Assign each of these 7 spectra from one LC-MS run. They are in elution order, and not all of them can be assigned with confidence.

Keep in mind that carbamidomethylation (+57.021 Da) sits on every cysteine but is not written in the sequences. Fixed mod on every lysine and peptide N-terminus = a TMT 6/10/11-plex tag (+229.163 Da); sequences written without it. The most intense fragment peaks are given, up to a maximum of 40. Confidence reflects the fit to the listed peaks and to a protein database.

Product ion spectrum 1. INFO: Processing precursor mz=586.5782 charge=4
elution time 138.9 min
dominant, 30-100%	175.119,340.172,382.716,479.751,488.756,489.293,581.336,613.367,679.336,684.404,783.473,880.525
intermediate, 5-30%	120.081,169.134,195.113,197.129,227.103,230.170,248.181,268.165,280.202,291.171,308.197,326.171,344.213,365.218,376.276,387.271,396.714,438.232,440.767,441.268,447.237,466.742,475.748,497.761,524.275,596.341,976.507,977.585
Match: NHM[+15.9949]DITTPPLPPVAPEVLR selected as M+1
Estimated confidence: favoured, 75%
Next best: NHMDITTP[+15.9949]PLPPVAPEVLR selected as M+1 (outside chance, 5%); NHMDITTPP[+15.9949]LPPVAPEVLR selected as M+1 (outside chance, 5%)
Measured neutral mass: 2342.284 Da (M+1 peak)
Assigned peaks (top candidate):
- 880.525: y8
- 613.367: y5
- 684.404: y6
- 679.336: b4-CH4SO
- 175.119: y1
- 489.293: y9++
- 783.473: y7
- 230.170: cleaved tag
- 977.585: y9
- 308.197: int. PPL
- 441.268: y8++ 13C
- 326.171: int. PEV
- 268.165: int. PVA
- 440.767: y8++
- 387.271: y3
- 344.213: b1
- 365.218: int. PPVA
- 596.341: y5-NH3

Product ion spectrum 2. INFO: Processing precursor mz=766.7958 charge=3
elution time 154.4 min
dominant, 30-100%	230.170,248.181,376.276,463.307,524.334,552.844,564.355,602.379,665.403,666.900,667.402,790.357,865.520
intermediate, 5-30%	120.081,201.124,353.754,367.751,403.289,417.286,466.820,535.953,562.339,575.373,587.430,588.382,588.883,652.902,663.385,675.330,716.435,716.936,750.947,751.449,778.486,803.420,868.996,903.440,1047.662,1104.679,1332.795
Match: KFVVDGVEVSITTSK selected as M+2
Estimated confidence: secure, 99%
Next best: none in contention
Elemental formula: C96[13C]12H181N20[15N]3O30; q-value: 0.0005; Measured neutral mass: 2297.366 Da (M+2 peak)
Assigned peaks:
- 230.170: cleaved tag
- 376.276: y1
- 524.334: b5++
- 665.403: y4
- 552.844: b6++
- 667.402: b8++ 13C
- 666.900: b8++
- 865.520: y6
- 463.307: y2
- 564.355: y3
- 602.379: b7++
- 417.286: b3++
- 751.449: b10-H2O++ 13C
- 367.751: b2++
- 778.486: y5
- 750.947: b10-H2O++
- 120.081: imm(F)
- 716.936: b9++ 13C
- 716.435: b9++
- 1104.679: b6
- 1047.662: b5
- 201.124: int. SI
- 587.430: b1
- 466.820: b4++
- 1332.795: b8

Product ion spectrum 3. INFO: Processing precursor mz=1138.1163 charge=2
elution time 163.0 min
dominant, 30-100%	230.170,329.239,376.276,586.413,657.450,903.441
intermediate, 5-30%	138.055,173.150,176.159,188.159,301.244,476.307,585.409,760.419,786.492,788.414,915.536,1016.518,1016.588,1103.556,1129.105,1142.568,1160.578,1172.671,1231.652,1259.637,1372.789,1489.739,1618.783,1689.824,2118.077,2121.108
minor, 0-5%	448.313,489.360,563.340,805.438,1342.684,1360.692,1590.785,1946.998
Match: VFSN[-17.0265]GADLSGVTEEAPLK
Estimated confidence: favoured, 70%
Next best: none in contention
Measured neutral mass: 2274.218 Da
Assigned peaks:
- 586.413: y3
- 903.441: b7
- 230.170: cleaved tag
- 376.276: y1
- 329.239: b1
- 657.450: y4
- 301.244: a1
- 1618.783: b14
- 476.307: b2
- 1160.578: b10
- 1259.637: b11
- 1103.556: b9
- 760.419: a6
- 1372.789: y11
- 1689.824: b15
- 1016.518: b8
- 1016.588: y7
- 786.492: y5
- 1172.671: y9
- 1489.739: b13
- 1129.105: prec-H2O++
- 1231.652: a11
- 788.414: b6
- 915.536: y6
- 1142.568: b10-H2O
- 1360.692: b12
- 563.340: b3
- 1342.684: b12-H2O
- 489.360: y2
- 448.313: a2
- 1946.998: y17
- 1590.785: a14

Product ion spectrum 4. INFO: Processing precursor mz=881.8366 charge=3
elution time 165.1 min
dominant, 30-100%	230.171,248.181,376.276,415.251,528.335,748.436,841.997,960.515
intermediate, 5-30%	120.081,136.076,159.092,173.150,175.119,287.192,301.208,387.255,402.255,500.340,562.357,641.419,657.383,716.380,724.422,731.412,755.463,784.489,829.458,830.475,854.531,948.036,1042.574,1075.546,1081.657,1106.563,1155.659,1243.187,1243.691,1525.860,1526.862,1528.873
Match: GQIINVLNKEDPDWWK selected as M+1
Estimated confidence: secure, 99%
Next best: none in contention
Elemental formula: C114[13C]12H195N26[15N]3O32; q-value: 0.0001; Measured neutral mass: 2642.488 Da (M+1 peak)
Assigned peaks:
- 230.171: cleaved tag
- 960.515: y5
- 841.997: b11++
- 376.276: y1
- 748.436: y3
- 415.251: b2
- 528.335: b3
- 755.463: b5
- 641.419: b4
- 562.357: y2
- 854.531: b6
- 500.340: a3
- 948.036: b13++
- 287.192: b1
- 387.255: a2
- 159.092: imm(W)
- 784.489: b10++
- 716.380: int. NKED
- 1075.546: y6
- 1081.657: b8
- 731.412: y3-NH3

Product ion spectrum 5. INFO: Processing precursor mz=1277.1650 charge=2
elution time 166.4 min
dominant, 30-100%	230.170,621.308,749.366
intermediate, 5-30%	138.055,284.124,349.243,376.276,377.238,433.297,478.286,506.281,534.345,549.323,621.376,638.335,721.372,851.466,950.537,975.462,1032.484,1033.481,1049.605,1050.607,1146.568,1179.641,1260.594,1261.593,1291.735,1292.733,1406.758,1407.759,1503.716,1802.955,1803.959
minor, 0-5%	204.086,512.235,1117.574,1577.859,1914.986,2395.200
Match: FEDQPEGIDLEVVTESTGK selected as M+2
Estimated confidence: secure, 99%
Next best: none in contention
Elemental formula: C106[13C]8H181N23[15N]2O40; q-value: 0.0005; Measured neutral mass: 2552.315 Da (M+2 peak)
Assigned peaks:
- 621.308: b3
- 230.170: cleaved tag
- 749.366: b4
- 851.466: y6
- 433.297: y2
- 621.376: y4
- 506.281: b2
- 377.238: b1
- 950.537: y7
- 1261.593: b9 13C
- 721.372: a4
- 1260.594: b9
- 1803.959: y15 13C
- 376.276: y1
- 534.345: y3
- 975.462: b6
- 1292.733: y10 13C
- 349.243: a1
- 1291.735: y10
- 1033.481: b7 13C
- 478.286: a2
- 1050.607: y8 13C
- 1407.759: y11 13C
- 1032.484: b7
- 1049.605: y8
- 1406.758: y11
- 284.124: int. PEG
- 1802.955: y15
- 512.235: int. PEGID

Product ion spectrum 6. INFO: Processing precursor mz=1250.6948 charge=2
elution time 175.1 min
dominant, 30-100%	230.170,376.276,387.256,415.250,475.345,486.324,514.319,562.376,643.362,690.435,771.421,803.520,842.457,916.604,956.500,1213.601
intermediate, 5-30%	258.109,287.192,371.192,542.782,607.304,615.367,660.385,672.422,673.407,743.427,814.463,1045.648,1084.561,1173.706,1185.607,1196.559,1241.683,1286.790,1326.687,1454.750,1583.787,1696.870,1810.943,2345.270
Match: GQVEQANQELQELIQSVK selected as M+1
Estimated confidence: secure, 99%
Next best: none in contention
Elemental formula: C102[13C]8H185N27[15N]2O36; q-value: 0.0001; Measured neutral mass: 2499.375 Da (M+1 peak)
Assigned peaks:
- 376.276: y1
- 643.362: b4
- 230.170: cleaved tag
- 415.250: b2
- 771.421: b5
- 562.376: y3
- 690.435: y4
- 1213.601: b9
- 842.457: b6
- 514.319: b3
- 803.520: y5
- 486.324: a3
- 956.500: b7
- 475.345: y2
- 916.604: y6
- 387.256: a2
- 1241.683: prec-NH3++
- 1583.787: b12
- 1326.687: b10
- 1084.561: b8
- 615.367: a4
- 287.192: b1
- 1045.648: y7
- 673.407: y4-NH3
- 743.427: a5
- 1173.706: y8
- 258.109: int. EQ
- 672.422: y4-H2O
- 1454.750: b11
- 371.192: int. QEL
- 1286.790: y9
- 814.463: a6
- 1696.870: b13
- 1185.607: a9

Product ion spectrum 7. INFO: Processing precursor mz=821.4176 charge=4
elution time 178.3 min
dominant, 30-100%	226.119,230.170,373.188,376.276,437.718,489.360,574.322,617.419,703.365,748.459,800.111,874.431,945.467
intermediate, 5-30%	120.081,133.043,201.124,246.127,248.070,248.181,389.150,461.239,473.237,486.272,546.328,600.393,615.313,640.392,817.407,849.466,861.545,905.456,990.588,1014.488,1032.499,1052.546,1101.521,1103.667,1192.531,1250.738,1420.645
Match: ACIENGASCIDISGEPQFLELMQLK selected as M+1
Estimated confidence: uncertain, 60%
Next best: ACIENGASCIDISGEPQ[+0.9840]FLELMQLK (uncertain, 40%)
Measured neutral mass: 3281.641 Da (M+1 peak)
Assigned peaks (top candidate):
- 376.276: y1
- 489.360: y2
- 226.119: int. PQ
- 748.459: y4
- 617.419: y3
- 230.170: cleaved tag
- 945.467: b7
- 703.365: b4
- 874.431: b6
- 373.188: int. PQF
- 574.322: b3
- 861.545: y5
- 817.407: b5
- 990.588: y6
- 1032.499: b8
- 461.239: b2
- 120.081: imm(F)
- 615.313: int. PQFLE
- 248.070: int. SC
- 1103.667: y7
- 600.393: y3-NH3
- 1420.645: b11
- 389.150: int. CID
- 1192.531: b9
- 1014.488: b8-H2O
- 1250.738: y8
- 486.272: int. PQFL
- 201.124: int. IS
- 133.043: imm(C(cam))
- 546.328: a3

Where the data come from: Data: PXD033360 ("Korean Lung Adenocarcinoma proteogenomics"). Organism(s): Homo sapiens. Sample details: material: lung tissue; clinical group: never-smoker lung adenocarcinoma without EGFR or ALK alteration; extract: tryptic peptides, high-pH reversed-phase fraction, global proteome; fraction: 17. The proteins were cleaved with trypsin. Setup: Q Exactive, HCD.